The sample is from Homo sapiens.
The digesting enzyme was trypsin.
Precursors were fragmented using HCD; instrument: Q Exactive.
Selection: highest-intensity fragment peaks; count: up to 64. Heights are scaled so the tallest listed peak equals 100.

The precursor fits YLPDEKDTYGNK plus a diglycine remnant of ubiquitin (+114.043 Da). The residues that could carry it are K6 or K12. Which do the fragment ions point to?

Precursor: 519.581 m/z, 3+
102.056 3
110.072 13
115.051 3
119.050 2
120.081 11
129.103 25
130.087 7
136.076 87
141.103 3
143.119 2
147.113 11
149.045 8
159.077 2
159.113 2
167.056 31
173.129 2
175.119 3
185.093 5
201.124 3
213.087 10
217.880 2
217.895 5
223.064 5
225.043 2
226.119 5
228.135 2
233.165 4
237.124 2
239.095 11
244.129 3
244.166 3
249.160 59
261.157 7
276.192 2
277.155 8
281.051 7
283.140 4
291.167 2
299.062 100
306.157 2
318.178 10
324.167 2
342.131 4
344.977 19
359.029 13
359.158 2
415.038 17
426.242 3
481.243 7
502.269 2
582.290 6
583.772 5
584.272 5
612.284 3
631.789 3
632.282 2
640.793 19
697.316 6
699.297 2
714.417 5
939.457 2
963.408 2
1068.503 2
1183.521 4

Modification site K6, peptide YLPDEK[GG]DTYGNK. y1 at 147.113, y3 at 318.178 and y4 at 481.243 will fit K6 but will not fit K12.

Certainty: very strong, 99%
Peak identities: imm. E at 102.06, y1-H2O at 129.10, y1-NH3 at 130.09, imm. Y at 136.08, y1 at 147.11, y2-NH3 at 244.13, a2 at 249.16, y2 at 261.16, b2 at 277.16, y3 at 318.18, int PDE at 342.13, y4 at 481.24, y5 at 582.29, int PDEK[GG] at 584.27, y10-H2O(2+) at 631.79, y10-NH3(2+) at 632.28, y10(2+) at 640.79, y6 at 697.32, int PDEK[GG]D at 699.30, y7 at 939.46, y8 at 1068.50, y9 at 1183.52